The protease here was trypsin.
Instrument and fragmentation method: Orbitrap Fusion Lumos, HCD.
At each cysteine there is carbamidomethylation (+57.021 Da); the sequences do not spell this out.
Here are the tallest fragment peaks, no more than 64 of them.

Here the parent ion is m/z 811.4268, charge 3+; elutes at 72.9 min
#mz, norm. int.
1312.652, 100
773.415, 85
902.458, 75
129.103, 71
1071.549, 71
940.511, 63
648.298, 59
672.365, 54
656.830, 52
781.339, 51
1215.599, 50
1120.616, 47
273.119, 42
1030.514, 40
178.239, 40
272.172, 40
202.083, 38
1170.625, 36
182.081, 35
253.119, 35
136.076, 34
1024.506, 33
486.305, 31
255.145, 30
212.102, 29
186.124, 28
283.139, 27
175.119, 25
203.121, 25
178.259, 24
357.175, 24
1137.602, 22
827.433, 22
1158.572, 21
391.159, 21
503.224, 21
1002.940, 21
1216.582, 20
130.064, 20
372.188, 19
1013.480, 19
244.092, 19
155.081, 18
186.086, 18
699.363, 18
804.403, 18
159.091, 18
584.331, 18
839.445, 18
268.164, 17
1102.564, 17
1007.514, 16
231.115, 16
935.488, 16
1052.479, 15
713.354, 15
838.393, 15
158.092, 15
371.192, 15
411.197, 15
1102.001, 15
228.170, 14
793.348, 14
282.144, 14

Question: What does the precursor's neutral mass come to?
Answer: The value is 2431.259 Da, the product of (m/z − 1.00728) and 3.

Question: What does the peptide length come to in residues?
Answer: Residue count: 24.

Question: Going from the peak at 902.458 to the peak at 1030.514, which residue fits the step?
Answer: A gap of 128.056 fits glutamine (Q), residue mass 128.059.

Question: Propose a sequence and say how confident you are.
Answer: GKPPSPGLWSLPGGAQETGETLPR
ID confidence: 0.99
Also possible: none

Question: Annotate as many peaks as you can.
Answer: {"y13": 1312.65, "y7": 773.42, "y8": 902.46, "y6": 672.37, "y13(2+)": 656.83, "y12": 1215.60, "b11": 1120.62, "y9": 1030.51, "y2": 272.17, "b21(2+)": 1024.51, "y4": 486.31, "y2-17": 255.15, "int. PGG": 212.10, "b2": 186.12, "int. PGGA": 283.14, "y1": 175.12, "y11": 1158.57, "y9-17": 1013.48, "int. GGA": 186.09, "imm W": 159.09, "int. PGL": 268.16, "y1-17": 158.09, "int. PGGAQ": 411.20, "int. PPS": 282.14}
Probably co-isolated: VKENIDQLMVSNAY, charge 2, m/z 812.41; its peaks: y1 182.08, b2 228.17, y2 253.12, b6 699.36, b8 940.51, b9 1071.55, b10 1170.63